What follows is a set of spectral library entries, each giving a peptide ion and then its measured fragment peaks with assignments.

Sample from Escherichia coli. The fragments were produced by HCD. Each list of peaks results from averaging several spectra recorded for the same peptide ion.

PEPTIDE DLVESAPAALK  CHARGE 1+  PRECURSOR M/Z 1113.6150
(86.097,0.05) <immonium L/I>
(97.366,0.11)
(123.736,0.04)
(129.102,0.03) <y1-18>
(147.113,0.03) <y1>
(201.124,0.03) <a2>
(229.118,0.24) <b2>
(260.197,0.06) <y2>
(298.141,0.03)
(325.224,0.10)
(328.186,0.14) <b3>
(331.234,0.08) <y3>
(353.218,0.17) <internal-PAAL>
(369.176,0.11)
(380.192,0.03)
(457.230,0.08) <b4>
(468.245,0.13)
(499.323,1.00) <y5>
(526.253,0.05) <b5-18>
(544.262,0.04) <b5>
(570.361,0.12) <y6>
(597.287,0.13) <b6-18>
(615.299,0.06) <b6>
(657.393,0.12) <y7>
(786.435,0.05) <y8>
P(correct): 0.99